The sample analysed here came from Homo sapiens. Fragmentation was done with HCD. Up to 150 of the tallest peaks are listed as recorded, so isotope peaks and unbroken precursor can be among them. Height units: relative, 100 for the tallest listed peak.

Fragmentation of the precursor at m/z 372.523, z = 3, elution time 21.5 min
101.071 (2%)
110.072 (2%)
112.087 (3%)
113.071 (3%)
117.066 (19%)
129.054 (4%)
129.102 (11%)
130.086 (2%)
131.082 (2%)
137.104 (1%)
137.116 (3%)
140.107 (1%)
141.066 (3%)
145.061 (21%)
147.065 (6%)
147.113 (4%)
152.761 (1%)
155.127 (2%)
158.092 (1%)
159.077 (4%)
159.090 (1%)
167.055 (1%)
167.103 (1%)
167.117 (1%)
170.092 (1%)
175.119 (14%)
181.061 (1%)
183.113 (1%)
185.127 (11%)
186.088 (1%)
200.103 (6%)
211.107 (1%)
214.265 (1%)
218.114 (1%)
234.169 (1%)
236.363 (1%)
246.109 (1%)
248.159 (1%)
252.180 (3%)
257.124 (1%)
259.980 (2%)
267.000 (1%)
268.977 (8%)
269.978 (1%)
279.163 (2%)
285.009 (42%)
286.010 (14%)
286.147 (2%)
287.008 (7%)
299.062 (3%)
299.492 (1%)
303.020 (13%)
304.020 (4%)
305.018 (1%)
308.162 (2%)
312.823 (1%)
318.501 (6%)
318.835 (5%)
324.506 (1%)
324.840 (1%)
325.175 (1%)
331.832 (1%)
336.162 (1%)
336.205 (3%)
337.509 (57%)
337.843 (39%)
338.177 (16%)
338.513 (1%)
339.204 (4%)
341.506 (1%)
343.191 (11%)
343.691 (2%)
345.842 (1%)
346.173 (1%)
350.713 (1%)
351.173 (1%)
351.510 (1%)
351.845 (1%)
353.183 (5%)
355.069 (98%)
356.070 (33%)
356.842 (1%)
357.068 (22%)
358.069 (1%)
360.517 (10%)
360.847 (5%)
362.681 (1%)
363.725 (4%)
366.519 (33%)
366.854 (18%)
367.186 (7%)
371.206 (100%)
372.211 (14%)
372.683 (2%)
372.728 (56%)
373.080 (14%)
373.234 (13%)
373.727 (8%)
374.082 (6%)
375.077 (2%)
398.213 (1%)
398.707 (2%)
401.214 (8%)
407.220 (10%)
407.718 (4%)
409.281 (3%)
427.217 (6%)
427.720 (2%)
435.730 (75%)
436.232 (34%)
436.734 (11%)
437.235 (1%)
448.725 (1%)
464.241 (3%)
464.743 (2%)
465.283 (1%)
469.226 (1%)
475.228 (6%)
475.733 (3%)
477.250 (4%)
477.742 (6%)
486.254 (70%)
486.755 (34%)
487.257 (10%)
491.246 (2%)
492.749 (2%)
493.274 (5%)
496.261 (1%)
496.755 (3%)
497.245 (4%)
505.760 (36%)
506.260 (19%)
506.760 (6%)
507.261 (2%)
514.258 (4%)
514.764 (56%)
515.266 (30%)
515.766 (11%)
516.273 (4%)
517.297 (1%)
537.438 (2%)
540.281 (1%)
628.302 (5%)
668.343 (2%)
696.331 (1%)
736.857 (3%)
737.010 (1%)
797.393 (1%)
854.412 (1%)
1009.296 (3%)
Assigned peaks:
y1 +R 175.119
y3 +PE 401.214
y4++ +R 279.163
y5++ +Q 343.191
y6++ +Q 407.220
y7++ +G 435.730
y8++ +T 486.254
y8+++ 324.506
y9++ +G 514.764
b2 +SG 145.061
b3 +T 246.109
y1-NH3 158.092
y5-NH3 668.343
y6-H2O++ 398.213
y6-NH3++ 398.707
y7-NH3++ 427.217
y8-H2O++ 477.250
y8-NH3++ 477.742
y9-H2O++ 505.760
a2 117.066
a3 218.114
parent-H2O+++ 366.519
int(GT-CO) 131.082
int(GT-H2O) 141.066
int(GT) 159.077
int(GQ) 186.088
int(QQ) 257.124
imm. Q 101.071
imm. R-NH3 112.087
y8+++ isotope 324.840
y5++ isotope 343.691
parent-H2O+++ isotope 366.854
parent-H2O+++ 2nd isotope 367.186
y6++ isotope 407.718
y7-NH3++ isotope 427.720
y7++ isotope 436.232
y7++ 2nd isotope 436.734
y7++ 3rd isotope 437.235
y8++ isotope 486.755
y8++ 2nd isotope 487.257
y9-H2O++ isotope 506.260
y9-H2O++ 2nd isotope 506.760
y9-H2O++ 3rd isotope 507.261
y9++ isotope 515.266
y9++ 2nd isotope 515.766
Top candidate: SGTGQQRPER (prob. 99%)
Monoisotopic mass: 1114.5479 Da
Intensity explained: 43%
Backbone bonds with an ion: 8 of 9
Organism: Homo sapiens
Precursor neutral mass: 1114.547 Da
Order not shown by the fragments: P8-E9